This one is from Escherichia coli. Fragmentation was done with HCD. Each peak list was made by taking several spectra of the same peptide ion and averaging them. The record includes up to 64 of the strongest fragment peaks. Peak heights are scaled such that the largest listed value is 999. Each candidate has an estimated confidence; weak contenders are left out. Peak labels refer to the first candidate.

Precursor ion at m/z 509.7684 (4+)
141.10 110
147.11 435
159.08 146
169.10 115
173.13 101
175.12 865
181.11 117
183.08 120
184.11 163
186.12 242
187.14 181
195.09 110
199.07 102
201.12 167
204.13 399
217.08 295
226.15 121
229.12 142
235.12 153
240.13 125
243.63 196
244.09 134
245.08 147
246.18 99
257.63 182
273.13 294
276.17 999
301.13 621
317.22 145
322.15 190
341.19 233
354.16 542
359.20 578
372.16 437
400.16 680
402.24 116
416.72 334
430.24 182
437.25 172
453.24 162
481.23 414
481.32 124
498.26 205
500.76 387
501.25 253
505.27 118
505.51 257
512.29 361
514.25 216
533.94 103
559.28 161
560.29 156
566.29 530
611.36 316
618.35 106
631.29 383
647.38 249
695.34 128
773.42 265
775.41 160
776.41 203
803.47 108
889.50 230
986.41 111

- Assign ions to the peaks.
  175.12: y1, 276.17: y2, 359.20: y6(2+), 416.72: y7(2+), 631.29: y11(2+), 695.34: y12(2+), 533.94: y14(3+), 566.29: y15(3+), 226.15: b2, 437.25: b4, 647.38: b6, 505.27: parent-18(4+), 505.51: parent-17(4+)

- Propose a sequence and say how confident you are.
  KPNPPIKNEADN(+0.98)GLRN(+0.98)TR - confident, 98%

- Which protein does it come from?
  Peptidyl-prolyl cis-trans isomerase A (ppiA, P0AFL3), residues 92 to 109.

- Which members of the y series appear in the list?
  y1, y2, y6, y7, y11, y12, y14 and y15.

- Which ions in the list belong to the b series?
  b2, b4 and b6.